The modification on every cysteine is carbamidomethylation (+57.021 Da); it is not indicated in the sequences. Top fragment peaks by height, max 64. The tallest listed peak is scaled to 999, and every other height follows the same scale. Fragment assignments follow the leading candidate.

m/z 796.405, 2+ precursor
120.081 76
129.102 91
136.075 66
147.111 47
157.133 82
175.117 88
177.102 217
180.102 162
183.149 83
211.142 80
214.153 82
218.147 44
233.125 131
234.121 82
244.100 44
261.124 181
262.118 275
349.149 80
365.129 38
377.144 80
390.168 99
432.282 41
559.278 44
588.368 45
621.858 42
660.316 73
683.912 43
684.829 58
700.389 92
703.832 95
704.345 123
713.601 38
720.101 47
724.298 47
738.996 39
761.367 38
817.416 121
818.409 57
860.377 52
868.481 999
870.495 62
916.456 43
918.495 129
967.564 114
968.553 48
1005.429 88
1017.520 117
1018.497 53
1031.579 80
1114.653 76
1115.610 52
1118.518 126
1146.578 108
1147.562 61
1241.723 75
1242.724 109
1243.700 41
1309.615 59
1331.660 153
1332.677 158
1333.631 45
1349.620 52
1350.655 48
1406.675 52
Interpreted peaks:
y1 +R 175.117
y6 700.389
y8 +PA 868.481
y12 1331.660
b2 +LM[Oxidation] 261.124
a2 233.125
Imm-F 120.081
Possible sequences:
  LM[Oxidation]GCFVPAPSEVIR | high
Molecular formula: C70H114N18O20S2
Backbone bonds with an ion: 4 of 13
From protein: Galactose-1-phosphate uridylyltransferase (galT, P39575)
Taxon: Bacillus subtilis
Order taken from the database: L1-M2, G3-V6, P7-A8, P9-I13

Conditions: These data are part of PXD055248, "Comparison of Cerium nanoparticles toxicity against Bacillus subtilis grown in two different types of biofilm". Source species: Bacillus subtilis. The study compares the proteome of Bacillus subtilis grown in two biofilm modes, pellicle biofilm and swarming, and the bacterial response to cerium oxide and SiO2 nanoparticles at high and low concentrations in each mode. Shotgun proteomics was used to find differences linked to growth mode, such as sporulation, and to nanoparticle exposure, such as iron homeostasis. Sample conditions: strain: NCIB3610. Proteins were proteolysed with trypsin. Instrument = Q Exactive.